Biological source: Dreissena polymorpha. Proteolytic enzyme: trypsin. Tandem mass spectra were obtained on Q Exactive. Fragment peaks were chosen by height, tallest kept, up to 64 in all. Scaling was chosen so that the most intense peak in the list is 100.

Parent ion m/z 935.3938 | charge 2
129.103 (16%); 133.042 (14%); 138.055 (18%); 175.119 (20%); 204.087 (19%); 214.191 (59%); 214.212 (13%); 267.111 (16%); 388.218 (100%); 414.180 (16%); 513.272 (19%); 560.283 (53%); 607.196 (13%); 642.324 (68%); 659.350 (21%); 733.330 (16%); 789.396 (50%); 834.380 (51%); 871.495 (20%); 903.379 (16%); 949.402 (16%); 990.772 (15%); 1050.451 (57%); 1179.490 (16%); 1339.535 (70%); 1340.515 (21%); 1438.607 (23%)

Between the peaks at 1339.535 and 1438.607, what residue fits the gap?
Here the gap is 99.072, a match for valine (V) with its residue mass of 99.068.

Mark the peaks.
129.10  y1-18
133.04  imm. C(cam)
388.22  y4
414.18  b4-18
733.33  y7
834.38  y8
903.38  b8-18
949.40  y9
1050.45  y10
1179.49  y11
1339.54  y12
1438.61  y13

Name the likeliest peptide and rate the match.
LGC(cam)TVC(cam)ETDTGC(cam)QPGSK
ID confidence: almost certain
Also possible: n/a